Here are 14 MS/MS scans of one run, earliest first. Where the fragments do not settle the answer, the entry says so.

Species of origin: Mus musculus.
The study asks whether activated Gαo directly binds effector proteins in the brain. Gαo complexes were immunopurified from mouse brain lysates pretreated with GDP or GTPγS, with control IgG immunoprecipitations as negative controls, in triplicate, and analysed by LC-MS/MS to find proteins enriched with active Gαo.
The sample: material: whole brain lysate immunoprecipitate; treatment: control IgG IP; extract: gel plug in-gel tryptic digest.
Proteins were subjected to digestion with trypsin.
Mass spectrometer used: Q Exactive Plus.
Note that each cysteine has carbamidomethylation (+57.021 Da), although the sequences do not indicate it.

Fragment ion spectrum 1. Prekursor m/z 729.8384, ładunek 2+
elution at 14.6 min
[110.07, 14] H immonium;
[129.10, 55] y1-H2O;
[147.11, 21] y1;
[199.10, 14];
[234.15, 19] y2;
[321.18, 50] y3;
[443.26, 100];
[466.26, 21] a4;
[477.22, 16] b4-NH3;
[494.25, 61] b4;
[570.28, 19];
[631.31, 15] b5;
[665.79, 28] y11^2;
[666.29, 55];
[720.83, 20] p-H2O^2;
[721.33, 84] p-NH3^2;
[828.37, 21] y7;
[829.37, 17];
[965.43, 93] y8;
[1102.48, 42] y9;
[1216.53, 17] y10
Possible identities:
  KNNHHEENISSK with a sodium ion in place of a proton (+21.982 Da); the site is not settled (90%)
Protein: Spectrin alpha chain, non-erythrocytic 1 (Sptan1, P16546)
Position in protein: 1939-1950
Organism: Mus musculus

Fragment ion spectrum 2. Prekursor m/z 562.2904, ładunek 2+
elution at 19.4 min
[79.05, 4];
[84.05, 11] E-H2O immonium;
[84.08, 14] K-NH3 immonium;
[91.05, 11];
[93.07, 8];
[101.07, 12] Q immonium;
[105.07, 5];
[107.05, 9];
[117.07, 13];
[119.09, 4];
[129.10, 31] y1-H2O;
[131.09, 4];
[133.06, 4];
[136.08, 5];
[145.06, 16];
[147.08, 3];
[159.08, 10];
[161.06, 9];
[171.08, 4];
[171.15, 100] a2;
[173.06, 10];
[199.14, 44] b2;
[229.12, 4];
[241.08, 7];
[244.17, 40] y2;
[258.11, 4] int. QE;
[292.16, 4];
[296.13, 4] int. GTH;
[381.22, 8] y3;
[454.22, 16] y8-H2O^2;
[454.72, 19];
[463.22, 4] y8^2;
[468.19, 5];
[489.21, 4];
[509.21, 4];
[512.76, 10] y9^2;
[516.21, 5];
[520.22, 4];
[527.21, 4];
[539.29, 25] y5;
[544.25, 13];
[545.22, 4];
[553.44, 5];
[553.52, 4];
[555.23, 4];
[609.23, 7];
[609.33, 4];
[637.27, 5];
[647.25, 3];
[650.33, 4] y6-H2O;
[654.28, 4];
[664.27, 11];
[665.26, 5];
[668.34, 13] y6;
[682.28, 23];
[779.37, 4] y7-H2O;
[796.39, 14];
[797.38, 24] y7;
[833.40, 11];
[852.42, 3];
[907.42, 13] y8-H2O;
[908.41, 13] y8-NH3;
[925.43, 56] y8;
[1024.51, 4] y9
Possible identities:
  VVQEQ(+0.98)GTHPK (99%)
PTMs: deamidation on Q5
Molecular formula: C48H78N14O17
Protein: Myosin-9 (Myh9, Q8VDD5)
Position in protein: 546-555
Organism: Mus musculus

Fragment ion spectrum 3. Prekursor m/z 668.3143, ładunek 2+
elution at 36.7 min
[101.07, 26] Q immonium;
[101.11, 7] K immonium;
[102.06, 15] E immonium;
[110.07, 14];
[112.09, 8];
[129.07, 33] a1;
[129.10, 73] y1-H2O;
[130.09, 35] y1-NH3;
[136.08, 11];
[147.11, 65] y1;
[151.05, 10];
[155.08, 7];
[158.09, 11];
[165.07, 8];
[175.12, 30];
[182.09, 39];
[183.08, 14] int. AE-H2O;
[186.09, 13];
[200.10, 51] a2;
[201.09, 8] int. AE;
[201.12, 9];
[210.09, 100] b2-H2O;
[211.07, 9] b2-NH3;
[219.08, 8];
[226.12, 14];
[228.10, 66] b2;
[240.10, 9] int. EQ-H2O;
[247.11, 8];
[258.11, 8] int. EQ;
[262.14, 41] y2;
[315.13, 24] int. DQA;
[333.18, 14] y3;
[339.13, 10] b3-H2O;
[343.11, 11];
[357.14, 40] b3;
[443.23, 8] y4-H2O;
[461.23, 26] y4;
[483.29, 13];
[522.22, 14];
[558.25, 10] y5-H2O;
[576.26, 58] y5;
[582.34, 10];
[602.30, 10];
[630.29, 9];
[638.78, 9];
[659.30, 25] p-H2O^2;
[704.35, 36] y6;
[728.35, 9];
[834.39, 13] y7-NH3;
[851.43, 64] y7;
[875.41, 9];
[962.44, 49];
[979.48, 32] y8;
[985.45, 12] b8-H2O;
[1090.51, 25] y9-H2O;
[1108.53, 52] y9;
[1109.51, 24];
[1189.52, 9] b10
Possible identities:
  (+42.01)-NAEQFKDQADK (80%)
  something else (20%)

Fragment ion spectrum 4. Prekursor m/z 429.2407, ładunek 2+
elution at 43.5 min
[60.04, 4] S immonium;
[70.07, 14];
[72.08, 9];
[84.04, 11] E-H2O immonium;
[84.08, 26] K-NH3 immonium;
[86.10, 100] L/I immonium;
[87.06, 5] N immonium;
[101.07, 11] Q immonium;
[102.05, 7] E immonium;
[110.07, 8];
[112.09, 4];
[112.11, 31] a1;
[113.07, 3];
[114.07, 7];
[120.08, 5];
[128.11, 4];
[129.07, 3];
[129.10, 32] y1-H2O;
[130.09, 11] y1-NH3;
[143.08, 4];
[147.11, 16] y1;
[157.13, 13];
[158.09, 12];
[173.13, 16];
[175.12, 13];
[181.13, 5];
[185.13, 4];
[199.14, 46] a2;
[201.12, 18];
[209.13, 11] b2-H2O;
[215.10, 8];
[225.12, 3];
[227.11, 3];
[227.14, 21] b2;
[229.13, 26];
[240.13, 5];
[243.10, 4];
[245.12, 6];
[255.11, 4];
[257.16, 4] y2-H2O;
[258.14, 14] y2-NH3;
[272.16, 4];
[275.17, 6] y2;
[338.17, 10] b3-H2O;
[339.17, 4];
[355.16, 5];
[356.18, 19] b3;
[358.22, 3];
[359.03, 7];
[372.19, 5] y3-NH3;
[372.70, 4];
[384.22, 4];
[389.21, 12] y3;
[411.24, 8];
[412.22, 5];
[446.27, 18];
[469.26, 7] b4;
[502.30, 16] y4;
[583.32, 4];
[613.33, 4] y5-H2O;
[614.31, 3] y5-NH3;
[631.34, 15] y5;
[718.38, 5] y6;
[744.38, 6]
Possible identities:
  (+26.02)-LSELNQK (80%)
  something else (20%)

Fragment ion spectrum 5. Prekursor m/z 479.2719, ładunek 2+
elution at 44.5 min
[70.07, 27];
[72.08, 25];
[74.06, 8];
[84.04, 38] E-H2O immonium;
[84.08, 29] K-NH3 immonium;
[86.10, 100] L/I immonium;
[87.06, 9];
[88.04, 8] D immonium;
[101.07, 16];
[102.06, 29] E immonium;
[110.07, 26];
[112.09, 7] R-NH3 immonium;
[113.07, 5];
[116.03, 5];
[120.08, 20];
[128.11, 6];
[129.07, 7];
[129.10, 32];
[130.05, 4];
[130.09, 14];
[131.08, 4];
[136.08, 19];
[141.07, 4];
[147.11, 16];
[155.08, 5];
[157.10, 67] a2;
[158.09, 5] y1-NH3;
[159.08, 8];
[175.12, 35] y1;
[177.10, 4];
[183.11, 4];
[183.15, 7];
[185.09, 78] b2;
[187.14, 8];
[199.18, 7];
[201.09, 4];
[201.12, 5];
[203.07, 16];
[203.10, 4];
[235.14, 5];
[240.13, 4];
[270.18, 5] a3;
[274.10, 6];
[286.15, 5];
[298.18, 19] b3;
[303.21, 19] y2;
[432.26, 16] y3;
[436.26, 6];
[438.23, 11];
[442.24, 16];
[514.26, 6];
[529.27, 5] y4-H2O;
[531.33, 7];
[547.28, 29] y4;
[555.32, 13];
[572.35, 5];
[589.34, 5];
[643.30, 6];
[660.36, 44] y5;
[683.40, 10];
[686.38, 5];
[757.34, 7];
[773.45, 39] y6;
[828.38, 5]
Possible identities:
  (+26.02)-SALLDEKR (80%)
  something else (20%)

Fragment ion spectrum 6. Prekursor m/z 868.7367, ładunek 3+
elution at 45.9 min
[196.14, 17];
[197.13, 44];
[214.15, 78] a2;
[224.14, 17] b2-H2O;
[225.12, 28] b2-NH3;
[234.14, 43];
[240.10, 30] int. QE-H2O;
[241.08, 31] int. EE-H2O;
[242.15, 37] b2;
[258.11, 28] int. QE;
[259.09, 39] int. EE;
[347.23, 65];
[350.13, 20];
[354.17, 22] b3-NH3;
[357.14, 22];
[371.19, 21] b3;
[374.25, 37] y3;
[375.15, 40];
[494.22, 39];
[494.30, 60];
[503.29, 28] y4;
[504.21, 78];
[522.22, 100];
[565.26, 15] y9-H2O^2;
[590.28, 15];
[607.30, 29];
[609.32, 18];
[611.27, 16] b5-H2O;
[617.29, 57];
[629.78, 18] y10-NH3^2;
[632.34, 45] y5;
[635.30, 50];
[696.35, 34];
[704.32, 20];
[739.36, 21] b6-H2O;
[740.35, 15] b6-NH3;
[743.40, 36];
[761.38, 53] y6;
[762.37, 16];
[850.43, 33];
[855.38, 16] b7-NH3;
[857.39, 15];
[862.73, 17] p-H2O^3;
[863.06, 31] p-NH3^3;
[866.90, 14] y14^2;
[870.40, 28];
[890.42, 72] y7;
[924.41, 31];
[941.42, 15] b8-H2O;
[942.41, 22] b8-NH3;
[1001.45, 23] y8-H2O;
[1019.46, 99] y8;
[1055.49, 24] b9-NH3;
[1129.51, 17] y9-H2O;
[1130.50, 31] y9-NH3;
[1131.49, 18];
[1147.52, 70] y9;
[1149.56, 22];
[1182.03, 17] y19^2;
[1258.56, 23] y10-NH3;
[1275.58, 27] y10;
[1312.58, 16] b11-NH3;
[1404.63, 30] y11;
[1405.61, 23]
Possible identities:
  QLEEEKN(+0.98)SLQEQQEEEEEARK (98%)
PTMs: deamidation on N7
Molecular formula: C105H170N30O47
Protein: Myosin-10 (Myh10, Q61879)
Position in protein: 1340-1360
Organism: Mus musculus

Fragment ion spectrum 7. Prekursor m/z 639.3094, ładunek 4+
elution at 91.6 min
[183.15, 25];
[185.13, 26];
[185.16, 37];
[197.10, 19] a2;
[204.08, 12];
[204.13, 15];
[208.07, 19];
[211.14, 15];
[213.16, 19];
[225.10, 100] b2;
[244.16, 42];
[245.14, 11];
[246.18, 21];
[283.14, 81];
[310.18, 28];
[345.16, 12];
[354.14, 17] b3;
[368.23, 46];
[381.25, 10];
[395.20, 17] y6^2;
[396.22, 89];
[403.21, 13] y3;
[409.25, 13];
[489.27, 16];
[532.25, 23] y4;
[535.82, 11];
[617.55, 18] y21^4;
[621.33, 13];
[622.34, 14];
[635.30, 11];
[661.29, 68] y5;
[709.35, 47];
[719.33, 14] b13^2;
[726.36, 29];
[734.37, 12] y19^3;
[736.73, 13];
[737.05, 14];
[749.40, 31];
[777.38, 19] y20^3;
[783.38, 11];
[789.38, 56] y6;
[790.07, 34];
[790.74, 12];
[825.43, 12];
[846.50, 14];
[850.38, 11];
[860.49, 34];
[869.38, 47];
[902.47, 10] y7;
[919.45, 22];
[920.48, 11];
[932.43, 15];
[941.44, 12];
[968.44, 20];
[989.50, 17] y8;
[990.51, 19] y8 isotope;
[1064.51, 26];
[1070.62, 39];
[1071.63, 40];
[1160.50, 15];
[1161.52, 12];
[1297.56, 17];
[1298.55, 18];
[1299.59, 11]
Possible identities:
  SHEN(+0.98)EAEALRGEIQSLKEENNR (55%)
  SHENEAEALRGEIQ(+0.98)SLKEENNR (10%)
  something else (35%)

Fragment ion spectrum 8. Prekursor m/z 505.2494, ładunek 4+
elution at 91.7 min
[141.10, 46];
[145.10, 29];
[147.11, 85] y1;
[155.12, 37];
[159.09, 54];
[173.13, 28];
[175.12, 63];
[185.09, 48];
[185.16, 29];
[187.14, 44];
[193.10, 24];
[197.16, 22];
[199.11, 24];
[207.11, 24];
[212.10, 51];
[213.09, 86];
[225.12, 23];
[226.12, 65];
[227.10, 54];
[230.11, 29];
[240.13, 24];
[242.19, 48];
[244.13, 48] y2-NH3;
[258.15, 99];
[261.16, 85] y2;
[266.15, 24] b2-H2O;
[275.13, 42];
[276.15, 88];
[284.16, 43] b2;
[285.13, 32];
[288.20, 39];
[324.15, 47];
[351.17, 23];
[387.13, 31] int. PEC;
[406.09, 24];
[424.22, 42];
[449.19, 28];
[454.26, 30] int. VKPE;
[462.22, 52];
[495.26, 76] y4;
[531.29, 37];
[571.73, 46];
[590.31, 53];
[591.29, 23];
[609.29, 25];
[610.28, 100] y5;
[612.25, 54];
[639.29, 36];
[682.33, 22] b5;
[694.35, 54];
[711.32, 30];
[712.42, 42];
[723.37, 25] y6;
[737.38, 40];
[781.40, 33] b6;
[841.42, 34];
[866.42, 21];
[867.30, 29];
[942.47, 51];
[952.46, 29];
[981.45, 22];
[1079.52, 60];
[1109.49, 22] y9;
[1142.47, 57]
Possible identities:
  (+42.01)-LQFHNVKPECLDAYNK (85%)
  something else (15%)
PTMs: acetylation on the N-terminus
Molecular formula: C90H136N24O27S
Protein: Protein NipSnap homolog 2 (Nipsnap2, O55126)
Position in protein: 71-86
Organism: Mus musculus

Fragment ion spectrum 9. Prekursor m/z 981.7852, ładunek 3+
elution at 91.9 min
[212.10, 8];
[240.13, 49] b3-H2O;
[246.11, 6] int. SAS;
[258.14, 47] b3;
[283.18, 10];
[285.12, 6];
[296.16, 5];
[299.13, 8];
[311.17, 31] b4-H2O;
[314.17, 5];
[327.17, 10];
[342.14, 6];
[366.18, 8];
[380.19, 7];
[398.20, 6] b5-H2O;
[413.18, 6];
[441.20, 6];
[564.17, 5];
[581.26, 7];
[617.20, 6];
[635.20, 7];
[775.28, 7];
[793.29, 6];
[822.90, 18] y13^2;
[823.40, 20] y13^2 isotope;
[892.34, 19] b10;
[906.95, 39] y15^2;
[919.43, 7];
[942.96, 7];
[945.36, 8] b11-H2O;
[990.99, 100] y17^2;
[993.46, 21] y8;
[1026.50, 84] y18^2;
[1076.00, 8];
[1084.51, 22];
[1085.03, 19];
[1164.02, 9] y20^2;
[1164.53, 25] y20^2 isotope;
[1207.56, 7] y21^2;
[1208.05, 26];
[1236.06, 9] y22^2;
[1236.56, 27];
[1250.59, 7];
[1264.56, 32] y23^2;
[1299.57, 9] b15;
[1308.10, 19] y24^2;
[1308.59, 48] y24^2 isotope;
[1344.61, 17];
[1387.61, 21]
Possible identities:
  VASASGGSCDAPAPAPFNHRPGRPYCPF (90%)
PTMs: only the fixed ones
Molecular formula: C128H187N39O38S2
Protein: Drebrin (Dbn1, Q9QXS6)
Position in protein: 300-327
Organism: Mus musculus
Termini: one end was not made by the enzyme

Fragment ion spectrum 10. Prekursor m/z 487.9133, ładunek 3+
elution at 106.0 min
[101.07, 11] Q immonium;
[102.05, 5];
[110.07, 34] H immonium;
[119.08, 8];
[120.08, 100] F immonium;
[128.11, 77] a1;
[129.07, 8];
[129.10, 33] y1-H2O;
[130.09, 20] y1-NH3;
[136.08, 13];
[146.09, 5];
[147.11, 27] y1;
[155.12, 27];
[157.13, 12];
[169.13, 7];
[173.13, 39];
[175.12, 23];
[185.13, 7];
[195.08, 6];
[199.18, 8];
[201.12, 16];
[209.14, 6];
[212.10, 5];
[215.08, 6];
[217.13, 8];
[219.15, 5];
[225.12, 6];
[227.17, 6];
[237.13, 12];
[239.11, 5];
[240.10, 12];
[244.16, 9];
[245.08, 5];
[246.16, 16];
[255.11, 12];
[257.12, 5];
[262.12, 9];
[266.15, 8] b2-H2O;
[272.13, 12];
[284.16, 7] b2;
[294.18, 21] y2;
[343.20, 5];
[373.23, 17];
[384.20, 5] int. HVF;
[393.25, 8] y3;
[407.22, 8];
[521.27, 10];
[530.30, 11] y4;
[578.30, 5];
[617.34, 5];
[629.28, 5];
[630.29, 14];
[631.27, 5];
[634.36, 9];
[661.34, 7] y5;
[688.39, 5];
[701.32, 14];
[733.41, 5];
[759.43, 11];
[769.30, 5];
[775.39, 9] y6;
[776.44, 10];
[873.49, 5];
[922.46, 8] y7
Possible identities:
  (+42.01)-LQQQFNMHVFK (85%)
  something else (15%)
PTMs: acetylation on the N-terminus
Molecular formula: C67H100N18O17S
Protein: Unconventional myosin-Va (Myo5a, Q99104)
Position in protein: 461-471
Organism: Mus musculus

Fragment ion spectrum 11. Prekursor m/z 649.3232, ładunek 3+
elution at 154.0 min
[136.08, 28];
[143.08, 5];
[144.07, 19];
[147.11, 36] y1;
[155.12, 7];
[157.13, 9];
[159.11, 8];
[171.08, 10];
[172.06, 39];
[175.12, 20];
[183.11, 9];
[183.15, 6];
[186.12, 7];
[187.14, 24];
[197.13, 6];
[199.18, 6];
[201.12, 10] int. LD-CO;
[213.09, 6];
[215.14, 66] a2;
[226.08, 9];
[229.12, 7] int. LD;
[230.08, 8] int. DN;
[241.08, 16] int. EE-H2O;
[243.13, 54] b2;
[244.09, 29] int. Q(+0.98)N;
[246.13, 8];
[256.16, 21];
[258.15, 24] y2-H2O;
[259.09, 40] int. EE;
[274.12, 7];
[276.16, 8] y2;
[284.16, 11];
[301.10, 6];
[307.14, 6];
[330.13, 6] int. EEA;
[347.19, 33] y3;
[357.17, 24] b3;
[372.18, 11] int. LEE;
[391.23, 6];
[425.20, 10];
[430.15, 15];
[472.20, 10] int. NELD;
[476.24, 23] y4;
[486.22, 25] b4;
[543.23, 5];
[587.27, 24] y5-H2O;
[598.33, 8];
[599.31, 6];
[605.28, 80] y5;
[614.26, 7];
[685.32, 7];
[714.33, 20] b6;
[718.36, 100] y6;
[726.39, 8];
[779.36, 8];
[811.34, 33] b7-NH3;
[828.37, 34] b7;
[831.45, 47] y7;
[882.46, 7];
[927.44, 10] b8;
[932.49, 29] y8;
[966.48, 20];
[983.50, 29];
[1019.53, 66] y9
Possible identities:
  LQ(+0.98)NELDNVSTLLEEAEK (95%)
PTMs: deamidation on Q2
Molecular formula: C82H136N20O34
Protein: Myosin-10 (Myh10, Q61879)
Position in protein: 1285-1301
Organism: Mus musculus

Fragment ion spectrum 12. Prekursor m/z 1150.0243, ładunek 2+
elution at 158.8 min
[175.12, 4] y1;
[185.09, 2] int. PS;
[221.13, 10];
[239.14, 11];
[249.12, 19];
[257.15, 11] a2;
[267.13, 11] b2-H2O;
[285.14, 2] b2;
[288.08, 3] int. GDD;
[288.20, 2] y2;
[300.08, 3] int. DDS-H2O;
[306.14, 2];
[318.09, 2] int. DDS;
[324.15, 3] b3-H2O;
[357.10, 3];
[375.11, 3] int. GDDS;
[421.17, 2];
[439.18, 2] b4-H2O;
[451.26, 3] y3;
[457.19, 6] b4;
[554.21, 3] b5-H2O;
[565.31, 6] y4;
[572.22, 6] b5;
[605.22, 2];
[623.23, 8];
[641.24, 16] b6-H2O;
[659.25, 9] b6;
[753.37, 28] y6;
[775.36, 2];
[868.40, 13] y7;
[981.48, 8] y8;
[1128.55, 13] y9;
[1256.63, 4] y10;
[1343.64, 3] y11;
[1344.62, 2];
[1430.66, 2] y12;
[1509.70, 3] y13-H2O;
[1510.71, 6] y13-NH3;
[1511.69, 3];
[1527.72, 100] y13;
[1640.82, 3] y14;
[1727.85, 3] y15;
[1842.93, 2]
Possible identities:
  (+42.01)-ELGDDSLPSSQFLDGMNYLR (70%)
  something else (30%)

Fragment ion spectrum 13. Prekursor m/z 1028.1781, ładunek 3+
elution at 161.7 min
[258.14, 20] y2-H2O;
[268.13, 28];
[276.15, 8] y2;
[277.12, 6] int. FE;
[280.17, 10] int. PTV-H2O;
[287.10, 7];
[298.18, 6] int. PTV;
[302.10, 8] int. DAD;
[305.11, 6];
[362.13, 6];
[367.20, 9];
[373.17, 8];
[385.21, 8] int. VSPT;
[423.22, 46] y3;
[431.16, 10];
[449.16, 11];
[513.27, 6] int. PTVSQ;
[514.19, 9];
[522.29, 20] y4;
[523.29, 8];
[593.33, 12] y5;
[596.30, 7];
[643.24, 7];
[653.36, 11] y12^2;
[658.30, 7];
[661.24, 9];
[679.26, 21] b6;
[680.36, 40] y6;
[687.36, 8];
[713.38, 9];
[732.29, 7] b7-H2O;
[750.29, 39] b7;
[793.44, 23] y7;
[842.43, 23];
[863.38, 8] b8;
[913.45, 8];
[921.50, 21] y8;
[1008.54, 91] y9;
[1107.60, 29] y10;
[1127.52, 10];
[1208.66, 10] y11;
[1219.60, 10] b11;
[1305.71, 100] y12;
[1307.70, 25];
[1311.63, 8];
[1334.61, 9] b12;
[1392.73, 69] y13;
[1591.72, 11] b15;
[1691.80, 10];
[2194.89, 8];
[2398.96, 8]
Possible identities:
  (+43.01)-FNGSTEALDKLDADAVSPTVSQLSAVFEK (85%)
  something else (15%)
PTMs: carbamylation on the N-terminus
Molecular formula: C134H212N34O49
Protein: Neurabin-2 (Ppp1r9b, Q6R891)
Position in protein: 189-217
Organism: Mus musculus

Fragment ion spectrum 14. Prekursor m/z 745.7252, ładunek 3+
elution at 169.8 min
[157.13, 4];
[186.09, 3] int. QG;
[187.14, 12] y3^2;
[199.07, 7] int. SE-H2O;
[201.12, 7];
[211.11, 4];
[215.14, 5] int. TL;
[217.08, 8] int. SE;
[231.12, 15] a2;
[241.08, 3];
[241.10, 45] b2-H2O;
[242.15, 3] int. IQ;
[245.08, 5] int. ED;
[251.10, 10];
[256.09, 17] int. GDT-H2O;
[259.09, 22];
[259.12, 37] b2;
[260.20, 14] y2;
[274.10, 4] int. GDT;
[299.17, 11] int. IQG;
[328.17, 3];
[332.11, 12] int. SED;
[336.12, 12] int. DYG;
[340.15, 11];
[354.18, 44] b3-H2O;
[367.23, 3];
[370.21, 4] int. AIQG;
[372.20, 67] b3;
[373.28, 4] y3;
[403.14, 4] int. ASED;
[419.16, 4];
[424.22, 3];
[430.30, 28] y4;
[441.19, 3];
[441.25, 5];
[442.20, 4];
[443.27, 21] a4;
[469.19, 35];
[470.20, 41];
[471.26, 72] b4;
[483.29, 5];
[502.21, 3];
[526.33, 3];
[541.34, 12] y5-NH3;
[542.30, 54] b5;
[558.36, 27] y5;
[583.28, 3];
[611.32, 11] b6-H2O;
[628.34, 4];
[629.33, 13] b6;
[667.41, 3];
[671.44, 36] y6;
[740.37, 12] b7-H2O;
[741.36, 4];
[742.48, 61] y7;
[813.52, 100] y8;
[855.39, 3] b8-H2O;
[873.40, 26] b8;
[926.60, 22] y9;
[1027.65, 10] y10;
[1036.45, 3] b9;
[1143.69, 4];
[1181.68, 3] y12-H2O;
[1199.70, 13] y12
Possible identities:
  (+26.02)-MTLVASEDYGDTLAAIQGLLK (90%)
PTMs: an acetaldehyde adduct on the N-terminus
Protein: Spectrin alpha chain, non-erythrocytic 1 (Sptan1, P16546)
Position in protein: 1890-1910
Organism: Mus musculus